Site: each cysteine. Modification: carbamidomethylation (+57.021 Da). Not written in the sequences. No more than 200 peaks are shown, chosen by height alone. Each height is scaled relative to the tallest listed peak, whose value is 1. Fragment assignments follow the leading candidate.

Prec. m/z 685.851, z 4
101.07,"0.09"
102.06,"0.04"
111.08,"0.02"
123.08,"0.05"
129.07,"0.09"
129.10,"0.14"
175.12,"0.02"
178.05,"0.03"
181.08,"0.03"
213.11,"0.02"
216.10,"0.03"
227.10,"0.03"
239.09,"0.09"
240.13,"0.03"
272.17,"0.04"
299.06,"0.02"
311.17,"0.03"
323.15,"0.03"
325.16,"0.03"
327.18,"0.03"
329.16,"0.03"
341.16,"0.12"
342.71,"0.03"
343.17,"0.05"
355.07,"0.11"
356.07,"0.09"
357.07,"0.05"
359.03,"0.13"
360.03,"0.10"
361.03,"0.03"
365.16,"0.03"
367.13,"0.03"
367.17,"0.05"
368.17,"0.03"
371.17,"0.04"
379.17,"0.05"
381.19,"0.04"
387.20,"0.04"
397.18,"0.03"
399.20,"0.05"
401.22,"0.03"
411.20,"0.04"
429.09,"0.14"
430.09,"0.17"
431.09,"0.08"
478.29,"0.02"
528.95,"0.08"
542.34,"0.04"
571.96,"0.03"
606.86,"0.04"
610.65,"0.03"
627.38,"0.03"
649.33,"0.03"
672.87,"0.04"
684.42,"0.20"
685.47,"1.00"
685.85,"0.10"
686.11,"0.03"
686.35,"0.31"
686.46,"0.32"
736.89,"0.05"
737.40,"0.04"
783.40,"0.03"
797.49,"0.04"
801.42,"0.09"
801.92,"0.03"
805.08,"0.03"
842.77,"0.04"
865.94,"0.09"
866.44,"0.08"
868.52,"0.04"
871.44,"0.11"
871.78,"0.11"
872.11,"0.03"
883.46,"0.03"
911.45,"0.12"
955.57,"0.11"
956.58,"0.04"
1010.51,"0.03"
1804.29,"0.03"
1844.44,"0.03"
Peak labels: 101.07 a2; 102.06 immonium E; 129.07 b2; 175.12 y1; 216.10 b3; 272.17 y2; 311.17 b4-H2O; 342.71 y7²⁺; 478.29 y10²⁺; 542.34 y11²⁺; 606.86 y12²⁺; 610.65 y17³⁺; 627.38 y6; 685.85 prec⁴⁺; 686.11 prec⁴⁺ iso1; 736.89 y14²⁺; 737.40 y14²⁺ iso1; 797.49 y8; 801.42 y15²⁺; 801.92 y15²⁺ iso1; 865.94 y16²⁺; 866.44 y16²⁺ iso1; 868.52 y9; 871.44 y24³⁺; 871.78 y24³⁺ iso1; 883.46 a9; 911.45 b9; 955.57 y10; 1010.51 b10
Proposed sequence: GASLAREPEVEEEMEKSALGGGKLPR
ID confidence: high, 99%
PTMs: none; Elemental formula: C115H194N34O41S; Theoretical neutral mass: 2739.3861 Da; Matched intensity: 27%; Protein: Probable C-mannosyltransferase DPY19L2 (DPY19L2, Q6NUT2); Species: Homo sapiens; Neutral mass: 2739.375 Da; Residues whose order the peaks leave open: G1-A2, L4-E9, E13-M14, G21-L24

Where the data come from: The sample comes from Homo sapiens. Experimental condition: material: ejaculated spermatozoa. The enzyme used for digestion was trypsin. Tandem mass spectra were obtained by HCD.